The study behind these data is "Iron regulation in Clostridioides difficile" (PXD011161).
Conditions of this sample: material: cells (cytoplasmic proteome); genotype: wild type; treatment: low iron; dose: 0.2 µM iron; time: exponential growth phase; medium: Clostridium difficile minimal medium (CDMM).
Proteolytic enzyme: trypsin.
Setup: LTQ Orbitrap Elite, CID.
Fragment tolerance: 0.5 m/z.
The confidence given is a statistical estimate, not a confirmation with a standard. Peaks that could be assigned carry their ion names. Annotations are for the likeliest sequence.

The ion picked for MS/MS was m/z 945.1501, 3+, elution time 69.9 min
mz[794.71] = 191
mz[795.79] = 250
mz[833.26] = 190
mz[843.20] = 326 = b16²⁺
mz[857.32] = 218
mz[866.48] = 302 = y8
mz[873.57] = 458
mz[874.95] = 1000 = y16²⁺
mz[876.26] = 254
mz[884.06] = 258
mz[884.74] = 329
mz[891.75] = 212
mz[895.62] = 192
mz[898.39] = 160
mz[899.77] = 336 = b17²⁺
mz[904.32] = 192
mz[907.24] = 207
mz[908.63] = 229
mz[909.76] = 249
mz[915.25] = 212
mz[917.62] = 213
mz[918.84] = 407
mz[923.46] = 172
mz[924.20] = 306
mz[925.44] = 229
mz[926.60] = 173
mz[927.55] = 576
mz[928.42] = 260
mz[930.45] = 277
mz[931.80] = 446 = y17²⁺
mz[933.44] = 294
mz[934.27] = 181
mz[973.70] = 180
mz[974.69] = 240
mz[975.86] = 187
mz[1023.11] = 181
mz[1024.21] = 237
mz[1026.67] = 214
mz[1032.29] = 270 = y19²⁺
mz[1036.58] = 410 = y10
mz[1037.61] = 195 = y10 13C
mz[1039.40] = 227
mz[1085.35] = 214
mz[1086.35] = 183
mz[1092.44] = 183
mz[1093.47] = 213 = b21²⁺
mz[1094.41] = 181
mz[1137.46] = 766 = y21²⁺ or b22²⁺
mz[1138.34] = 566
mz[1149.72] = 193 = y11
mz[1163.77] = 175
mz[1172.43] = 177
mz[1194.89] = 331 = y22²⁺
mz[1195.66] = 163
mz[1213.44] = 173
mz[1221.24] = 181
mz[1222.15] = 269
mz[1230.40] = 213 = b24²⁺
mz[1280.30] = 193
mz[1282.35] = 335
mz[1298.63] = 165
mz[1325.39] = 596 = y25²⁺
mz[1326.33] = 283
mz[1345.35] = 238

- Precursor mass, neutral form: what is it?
  In daltons, 2832.428, from (m/z − 1.00728) × 3.

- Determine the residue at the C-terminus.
  Lysine, symbol K.

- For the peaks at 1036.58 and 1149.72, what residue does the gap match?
  The observed gap, 113.14, agrees with the residue mass of leucine or isoleucine (L/I), 113.08.

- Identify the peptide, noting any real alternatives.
  ALSSSDPINSLPKDQMLVAM[+15.9949]ASSVVEK
ID confidence: 0.99